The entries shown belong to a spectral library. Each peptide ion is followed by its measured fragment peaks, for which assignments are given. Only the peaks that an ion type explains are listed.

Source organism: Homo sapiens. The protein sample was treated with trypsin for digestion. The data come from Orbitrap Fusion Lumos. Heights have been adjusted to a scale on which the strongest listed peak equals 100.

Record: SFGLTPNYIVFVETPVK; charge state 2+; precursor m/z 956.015
171.112;8 <GL internal>
207.113;49 <a2>
212.103;22 <PN internal>
215.139;11 <LT internal>
235.108;31 <b2>
254.150;12 <GLT-H2O internal>
272.161;25 <GLT internal>
274.119;6 <b3-H2O>
292.129;82 <b3>
343.234;33 <y3>
375.167;44 <PNY internal>
377.219;16 <a4>
405.214;8 <b4>
444.282;20 <y4>
476.216;5 <TPNY internal>
478.266;7 <a5>
488.251;35 <b5-H2O>
506.261;14 <b5>
555.312;4 <y5-H2O>
573.324;14 <y5>
587.320;20 <PNYIV internal>
672.392;16 <y6>
703.391;6 <y12++>
717.358;4 <b7>
734.387;17 <PNYIVF internal>
819.461;32 <y7>
918.529;38 <y8>
947.508;4 <p-NH3++>
1031.613;23 <y9>
1194.674;17 <y10>
1308.716;12 <y11>
1387.757;5 <y12-H2O>
1405.772;100 <y12>
1506.819;21 <y13>
Reliability: 99%